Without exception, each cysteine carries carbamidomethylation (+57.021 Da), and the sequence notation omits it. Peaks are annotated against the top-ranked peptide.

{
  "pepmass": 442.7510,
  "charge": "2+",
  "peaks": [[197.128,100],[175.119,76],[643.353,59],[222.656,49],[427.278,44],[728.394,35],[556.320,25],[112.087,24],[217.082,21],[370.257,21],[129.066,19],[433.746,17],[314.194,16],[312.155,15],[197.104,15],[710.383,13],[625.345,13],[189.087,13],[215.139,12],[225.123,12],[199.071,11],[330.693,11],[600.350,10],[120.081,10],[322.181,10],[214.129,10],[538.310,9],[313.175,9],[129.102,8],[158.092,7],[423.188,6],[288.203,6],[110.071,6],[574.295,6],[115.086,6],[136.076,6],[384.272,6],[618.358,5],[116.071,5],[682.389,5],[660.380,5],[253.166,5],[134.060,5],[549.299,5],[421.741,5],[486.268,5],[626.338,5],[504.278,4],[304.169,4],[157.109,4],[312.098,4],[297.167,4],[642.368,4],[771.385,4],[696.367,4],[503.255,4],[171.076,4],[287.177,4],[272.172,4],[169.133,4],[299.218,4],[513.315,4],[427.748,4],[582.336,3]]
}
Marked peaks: 175.119 y1 +R; 288.203 y2 +L; 287.177 y4++ +RE; 660.380 y5 +S; 330.693 y5++; 225.123 b2 +(-17.03)-QL; 312.155 b3 +S; 710.383 b6 +REL; 157.109 y1-H2O; 158.092 y1-NH3; 556.320 y4-NH3; 642.368 y5-H2O; 643.353 y5-NH3; 322.181 y5-NH3++; 197.128 a2; 682.389 a6; 433.746 prec-H2O++; 486.268 internal LSRE; 112.087 imm. R-NH3
Candidate: (-17.03)-QLSRELR
Chance of being right: 0.80
Not ruled out: (-17.03)-QLSERLR - 0.10
The peaks leave doubt about the order of one residue pair.

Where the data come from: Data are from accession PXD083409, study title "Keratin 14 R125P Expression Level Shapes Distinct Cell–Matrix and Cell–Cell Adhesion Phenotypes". Sample organism: Homo sapiens. Sample conditions: material: integrin adhesion complexes from keratinocytes; time: 72 h culture; extract: DTBP-crosslinked integrin adhesion complex isolation, in-gel trypsin digestion. Protease used: trypsin. Acquired on Q Exactive HF.